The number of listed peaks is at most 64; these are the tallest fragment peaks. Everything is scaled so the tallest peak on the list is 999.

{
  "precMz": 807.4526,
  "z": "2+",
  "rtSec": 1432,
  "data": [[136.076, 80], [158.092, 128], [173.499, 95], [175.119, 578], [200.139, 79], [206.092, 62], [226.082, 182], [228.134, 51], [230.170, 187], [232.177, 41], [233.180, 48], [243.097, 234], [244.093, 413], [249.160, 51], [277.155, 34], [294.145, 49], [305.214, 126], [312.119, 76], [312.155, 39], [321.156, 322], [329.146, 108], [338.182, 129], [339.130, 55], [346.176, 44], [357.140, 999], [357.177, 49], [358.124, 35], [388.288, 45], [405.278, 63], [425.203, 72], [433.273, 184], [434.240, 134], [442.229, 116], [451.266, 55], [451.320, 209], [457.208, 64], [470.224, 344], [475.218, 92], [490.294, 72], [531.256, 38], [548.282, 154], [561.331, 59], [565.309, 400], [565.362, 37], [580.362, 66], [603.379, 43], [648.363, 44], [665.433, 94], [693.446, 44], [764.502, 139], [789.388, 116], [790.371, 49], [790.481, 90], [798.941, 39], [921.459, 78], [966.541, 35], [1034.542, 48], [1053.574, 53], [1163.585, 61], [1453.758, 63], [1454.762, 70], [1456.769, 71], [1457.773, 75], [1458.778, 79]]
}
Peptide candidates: {"(tmtpro)-QQSGSELEK(tmtpro)": 0.90}
Modifications: a TMTpro tag on the N-terminus and a TMTpro tag on K9; Calculated mass: 1612.8917 Da; Precursor mass error: -0.7 ppm; Matched intensity: 14%; Cleavages seen: 6 of 8; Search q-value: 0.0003; Residues whose order the peaks leave open: G4-E6
Peak annotations:
- 451.320: y1
- 433.273: b1
- 305.214: whole tag
- 921.459: b6
- 580.362: y2
- 405.278: a1
- 1163.585: b8
- 561.331: b2
- 1053.574: y7
- 1034.542: b7
- 693.446: y3
- 648.363: b3
- 798.941: parent-NH3²⁺
- 966.541: y6

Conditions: Sample from Rattus norvegicus. Recorded for this sample: material: whole brain. Digestion: trypsin. Fragment spectra were generated by HCD and measured on Orbitrap Fusion.